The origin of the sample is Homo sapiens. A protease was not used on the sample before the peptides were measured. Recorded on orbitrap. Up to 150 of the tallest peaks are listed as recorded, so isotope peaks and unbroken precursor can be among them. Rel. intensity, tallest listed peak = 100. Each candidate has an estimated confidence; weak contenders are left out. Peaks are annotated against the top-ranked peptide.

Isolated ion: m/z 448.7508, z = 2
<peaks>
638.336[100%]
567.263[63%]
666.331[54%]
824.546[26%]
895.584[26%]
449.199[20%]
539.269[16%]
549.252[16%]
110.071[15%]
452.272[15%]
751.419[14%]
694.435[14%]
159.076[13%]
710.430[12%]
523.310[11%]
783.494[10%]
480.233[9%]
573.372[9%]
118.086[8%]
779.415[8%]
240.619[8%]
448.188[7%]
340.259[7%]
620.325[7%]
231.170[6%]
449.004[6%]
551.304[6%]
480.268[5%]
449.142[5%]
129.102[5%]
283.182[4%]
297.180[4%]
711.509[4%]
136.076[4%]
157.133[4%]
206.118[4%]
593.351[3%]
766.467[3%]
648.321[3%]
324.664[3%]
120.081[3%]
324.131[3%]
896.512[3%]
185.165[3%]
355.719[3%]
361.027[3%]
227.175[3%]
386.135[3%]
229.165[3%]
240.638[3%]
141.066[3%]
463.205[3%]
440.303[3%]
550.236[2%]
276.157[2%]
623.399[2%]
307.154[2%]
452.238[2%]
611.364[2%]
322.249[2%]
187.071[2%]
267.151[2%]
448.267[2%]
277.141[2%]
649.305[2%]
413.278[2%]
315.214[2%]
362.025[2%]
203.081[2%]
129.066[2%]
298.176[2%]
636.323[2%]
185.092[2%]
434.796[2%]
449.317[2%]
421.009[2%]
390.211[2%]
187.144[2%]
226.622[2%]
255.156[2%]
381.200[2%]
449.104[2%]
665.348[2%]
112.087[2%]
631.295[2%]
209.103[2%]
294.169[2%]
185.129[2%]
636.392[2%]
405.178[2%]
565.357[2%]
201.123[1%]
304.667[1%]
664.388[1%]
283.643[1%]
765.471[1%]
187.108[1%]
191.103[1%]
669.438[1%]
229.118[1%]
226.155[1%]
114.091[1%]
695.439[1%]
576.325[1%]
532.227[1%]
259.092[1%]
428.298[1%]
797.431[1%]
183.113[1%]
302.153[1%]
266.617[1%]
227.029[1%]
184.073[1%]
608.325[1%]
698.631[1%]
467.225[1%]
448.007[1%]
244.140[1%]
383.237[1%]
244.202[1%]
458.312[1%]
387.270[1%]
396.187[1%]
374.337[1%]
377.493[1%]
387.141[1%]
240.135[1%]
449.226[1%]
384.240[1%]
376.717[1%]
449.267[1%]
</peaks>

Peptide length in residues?
8 residues.

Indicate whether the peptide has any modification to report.
No, none.

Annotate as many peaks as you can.
118.086 is y1; 231.170 is y2; 573.372 is y5; 710.430 is y6; 355.719 is y6²⁺; 187.071 is b2; 324.131 is b3; 480.233 is b4; 240.619 is b4²⁺; 567.263 is b5; 666.331 is b6; 779.415 is b7; 390.211 is b7²⁺; 463.205 is b4-NH3; 549.252 is b5-H2O; 550.236 is b5-NH3; 648.321 is b6-H2O; 649.305 is b6-NH3; 324.664 is b6-H2O²⁺; 159.076 is a2; 452.238 is a4; 539.269 is a5; 638.336 is a6; 751.419 is a7; 381.200 is int(HRS); 480.268 is int(HRSV); 110.071 is imm H; 112.087 is imm R-NH3

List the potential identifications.
1. DAHRSVLV	very strong

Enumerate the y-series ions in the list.
y1, y2, y5 and y6.